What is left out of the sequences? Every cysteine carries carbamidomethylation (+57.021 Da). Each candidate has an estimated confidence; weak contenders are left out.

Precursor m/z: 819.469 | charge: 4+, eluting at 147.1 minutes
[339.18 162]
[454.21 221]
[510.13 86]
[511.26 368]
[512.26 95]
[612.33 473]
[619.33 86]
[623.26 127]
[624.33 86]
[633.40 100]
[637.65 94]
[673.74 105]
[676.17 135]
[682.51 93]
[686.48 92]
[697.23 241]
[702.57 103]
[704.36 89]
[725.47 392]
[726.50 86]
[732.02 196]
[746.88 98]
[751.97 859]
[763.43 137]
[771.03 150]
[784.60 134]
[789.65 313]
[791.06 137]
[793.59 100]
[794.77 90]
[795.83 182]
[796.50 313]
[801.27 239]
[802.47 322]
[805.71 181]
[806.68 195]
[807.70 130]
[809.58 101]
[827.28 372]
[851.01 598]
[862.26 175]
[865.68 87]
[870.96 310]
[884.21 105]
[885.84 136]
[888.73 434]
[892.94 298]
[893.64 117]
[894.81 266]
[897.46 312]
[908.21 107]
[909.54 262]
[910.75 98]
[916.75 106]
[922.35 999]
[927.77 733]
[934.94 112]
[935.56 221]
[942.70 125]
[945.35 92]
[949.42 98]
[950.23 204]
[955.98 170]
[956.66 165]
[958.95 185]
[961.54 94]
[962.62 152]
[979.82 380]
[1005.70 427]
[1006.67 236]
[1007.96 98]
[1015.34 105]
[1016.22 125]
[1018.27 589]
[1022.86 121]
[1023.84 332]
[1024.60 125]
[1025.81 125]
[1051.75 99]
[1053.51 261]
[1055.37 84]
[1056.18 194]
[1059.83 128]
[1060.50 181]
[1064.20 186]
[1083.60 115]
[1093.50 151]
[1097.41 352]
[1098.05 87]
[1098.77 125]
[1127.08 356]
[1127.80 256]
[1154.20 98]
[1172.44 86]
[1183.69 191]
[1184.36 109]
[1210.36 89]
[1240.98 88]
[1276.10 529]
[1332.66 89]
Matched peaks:
- y3, 339.18
- y4, 454.21
- y5, 511.26
- y6, 612.33
- y7, 725.47
- y8, 796.50
- y9, 909.54
- b14++, 771.03
- b16++, 870.96
- b17++, 927.77
- b19++, 1005.70
- b21++, 1127.08
- b21+++, 751.97
- b22++, 1183.69
- b22+++, 789.65
- b23+++, 827.28
- b24++, 1276.10
- b24+++, 851.01
- b25+++, 888.73
- b26+++, 922.35
- b28+++, 979.82
- y5 isotope, 512.26
- y7 isotope, 726.50
Leading candidate: DR[Label:13C(6)15N(4)]NLIGLQSHLLGLSLIGVNEILAITGDPSK[Label:13C(6)15N(2)]
Estimated probability: 99%
Close rivals: none close
Molecular formula: C132[13C]12H246N34[15N]6O45; Explained intensity: 43%; Backbone bonds with an ion: 12 of 30; Precursor neutral mass: 3273.847 Da; Residues the ladder does not order: D1-L14, S15-L16, G18-V19, N20-E21, P29-K31

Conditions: The sample was sourced from Staphylococcus aureus subsp. aureus str. Newman. Digestion: trypsin. Peptide fragmentation: CID. Fragment m/z values are accurate only to about 0.5.